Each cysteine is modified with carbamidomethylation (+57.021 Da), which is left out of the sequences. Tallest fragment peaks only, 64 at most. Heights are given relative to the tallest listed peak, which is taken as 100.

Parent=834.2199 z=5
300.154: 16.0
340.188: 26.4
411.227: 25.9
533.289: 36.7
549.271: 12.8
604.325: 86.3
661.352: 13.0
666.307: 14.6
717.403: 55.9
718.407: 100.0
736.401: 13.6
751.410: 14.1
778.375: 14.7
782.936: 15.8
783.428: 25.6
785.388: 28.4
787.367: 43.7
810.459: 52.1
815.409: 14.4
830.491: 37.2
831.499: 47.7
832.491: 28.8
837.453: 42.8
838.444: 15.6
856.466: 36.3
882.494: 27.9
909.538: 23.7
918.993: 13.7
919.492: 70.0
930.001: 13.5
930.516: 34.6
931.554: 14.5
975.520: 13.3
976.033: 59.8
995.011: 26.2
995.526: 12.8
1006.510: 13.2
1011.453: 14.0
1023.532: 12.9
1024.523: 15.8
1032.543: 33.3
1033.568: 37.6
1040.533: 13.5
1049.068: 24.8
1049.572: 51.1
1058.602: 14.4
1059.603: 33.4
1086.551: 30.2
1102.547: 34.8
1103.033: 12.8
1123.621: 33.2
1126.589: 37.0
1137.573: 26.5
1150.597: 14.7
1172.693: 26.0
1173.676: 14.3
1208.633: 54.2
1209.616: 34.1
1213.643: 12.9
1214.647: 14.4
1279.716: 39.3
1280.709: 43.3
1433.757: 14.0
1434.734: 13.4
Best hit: KYMLSLTWNAPIEAFDDPSEFFEGVGVDVVYLHLHK
Probability correct: 85%
Could also be: other [15%]
Mods: none | Calculated monoisotopic mass: 4166.0499 Da | Error: +3.2 ppm | Bonds covered: 14 of 35 | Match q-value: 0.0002 | Order taken from the database: K1-L6, P11-D17, P18-E20, G24-V25, G26-V27, D28-V29, Y31-K36
Peak identities:
810.459	y6
909.538	y7
1123.621	y9
1279.716	y11
718.407	y13^2
782.936	y14^2
856.466	y15^2
930.001	y16^2
1086.551	y19^2
736.401	b6
837.453	b7
1023.532	b8
1137.573	b9
1208.633	b10
1006.510	b8-17
340.188	internal-PIE
411.227	internal-APIE
1280.709	y11 13C

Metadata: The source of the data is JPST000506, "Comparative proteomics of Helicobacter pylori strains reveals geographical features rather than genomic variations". Recorded for this sample: organism: Helicobacter pylori. Proteolytic enzyme: trypsin.